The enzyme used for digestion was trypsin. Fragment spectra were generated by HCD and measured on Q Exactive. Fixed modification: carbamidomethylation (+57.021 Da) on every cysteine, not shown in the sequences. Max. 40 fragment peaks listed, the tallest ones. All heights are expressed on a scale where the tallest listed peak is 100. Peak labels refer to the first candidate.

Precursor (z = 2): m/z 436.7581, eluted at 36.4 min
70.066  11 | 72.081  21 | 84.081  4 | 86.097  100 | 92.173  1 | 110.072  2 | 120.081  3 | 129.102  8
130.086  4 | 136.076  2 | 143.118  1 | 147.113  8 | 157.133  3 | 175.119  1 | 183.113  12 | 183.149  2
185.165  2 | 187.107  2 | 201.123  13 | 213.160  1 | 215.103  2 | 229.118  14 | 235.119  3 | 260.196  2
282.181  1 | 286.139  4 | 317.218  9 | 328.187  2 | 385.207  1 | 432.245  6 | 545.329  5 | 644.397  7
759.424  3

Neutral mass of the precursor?
871.502 Da, i.e. (m/z − 1.00728) × 2.

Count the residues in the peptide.
8 amino acid residues.

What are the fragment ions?
mz,ion
147.113,y1
260.196,y2
317.218,y3
432.245,y4
545.329,y5
644.397,y6
759.424,y7
229.118,b2
328.187,b3
129.102,y1-H2O
130.086,y1-NH3
201.123,a2
185.165,int(VL-CO)
187.107,int(DV-CO)
213.160,int(VL)
215.103,int(DV)
286.139,int(LDG)
385.207,int(VLDG)
72.081,immonium V
84.081,immonium K-NH3
86.097,immonium L/I

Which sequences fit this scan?
* LDVLDGLK (prob. 99%)